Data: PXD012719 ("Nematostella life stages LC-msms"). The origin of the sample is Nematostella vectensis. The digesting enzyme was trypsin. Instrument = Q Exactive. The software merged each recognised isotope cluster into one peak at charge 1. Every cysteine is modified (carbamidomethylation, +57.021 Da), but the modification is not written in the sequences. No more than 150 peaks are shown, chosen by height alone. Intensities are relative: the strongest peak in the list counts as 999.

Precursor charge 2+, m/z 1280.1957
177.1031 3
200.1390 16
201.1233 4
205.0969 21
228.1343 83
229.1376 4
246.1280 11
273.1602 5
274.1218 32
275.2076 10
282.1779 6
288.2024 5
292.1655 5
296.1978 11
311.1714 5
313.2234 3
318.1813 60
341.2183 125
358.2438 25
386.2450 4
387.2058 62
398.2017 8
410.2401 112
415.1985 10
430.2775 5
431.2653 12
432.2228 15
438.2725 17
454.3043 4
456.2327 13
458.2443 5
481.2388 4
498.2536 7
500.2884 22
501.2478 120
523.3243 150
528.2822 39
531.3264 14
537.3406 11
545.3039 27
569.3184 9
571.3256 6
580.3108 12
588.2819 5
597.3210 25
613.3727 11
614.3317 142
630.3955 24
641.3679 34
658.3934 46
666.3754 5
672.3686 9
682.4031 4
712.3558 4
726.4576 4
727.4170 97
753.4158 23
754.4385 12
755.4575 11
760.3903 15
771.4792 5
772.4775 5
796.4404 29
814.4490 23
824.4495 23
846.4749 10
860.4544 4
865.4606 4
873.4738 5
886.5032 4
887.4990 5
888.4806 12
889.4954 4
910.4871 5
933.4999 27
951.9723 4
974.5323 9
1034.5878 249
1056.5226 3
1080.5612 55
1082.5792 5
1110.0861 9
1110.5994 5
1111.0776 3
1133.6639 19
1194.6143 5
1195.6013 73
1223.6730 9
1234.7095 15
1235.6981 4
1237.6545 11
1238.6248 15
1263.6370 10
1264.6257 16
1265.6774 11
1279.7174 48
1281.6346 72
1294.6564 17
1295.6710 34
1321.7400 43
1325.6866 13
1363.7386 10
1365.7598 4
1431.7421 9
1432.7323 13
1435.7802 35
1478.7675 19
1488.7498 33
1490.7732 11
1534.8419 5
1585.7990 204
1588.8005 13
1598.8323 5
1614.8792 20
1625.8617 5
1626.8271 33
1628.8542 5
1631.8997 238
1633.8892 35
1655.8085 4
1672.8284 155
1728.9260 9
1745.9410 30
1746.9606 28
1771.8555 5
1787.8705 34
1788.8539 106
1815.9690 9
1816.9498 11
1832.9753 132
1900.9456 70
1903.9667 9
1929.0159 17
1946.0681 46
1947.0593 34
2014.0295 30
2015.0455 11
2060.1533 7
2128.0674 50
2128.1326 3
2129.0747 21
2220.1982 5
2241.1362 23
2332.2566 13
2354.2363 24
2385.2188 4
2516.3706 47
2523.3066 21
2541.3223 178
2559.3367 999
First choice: (+43.01)-AIICIISNPVNSTVPIASEVYKK
Probability correct: 90%
Modified residues: carbamylation on the N-terminus
Explained intensity: 34%
Backbone bonds with an ion: 19 of 22
Precursor neutral mass: 2558.377 Da
Fragment assignments:
mz,ion
200.1390,a2
228.1343,b2
229.1376,b2 13C
275.2076,y2
311.1714,int. NPV
313.2234,a3
341.2183,b3
387.2058,int. IIC
398.2017,int. SNPV
438.2725,y3
498.2536,int. PIASE
500.2884,int. IICI
501.2478,b4
537.3406,y4
597.3210,int. PIASEV
614.3317,b5
666.3754,y5
727.4170,b6
753.4158,y6
796.4404,b7-18
814.4490,b7
824.4495,y7
873.4738,y16(2+)
910.4871,b8-18
1034.5878,y9
1110.0861,y20(2+)
1133.6639,y10
1234.7095,y11
1321.7400,y12
1325.6866,b12
1435.7802,y13
1534.8419,y14
1614.8792,y15-17
1631.8997,y15
1728.9260,y16-17
1745.9410,y16
1832.9753,y17
1929.0159,y18-17
1946.0681,y18
1947.0593,y18 13C
2332.2566,y21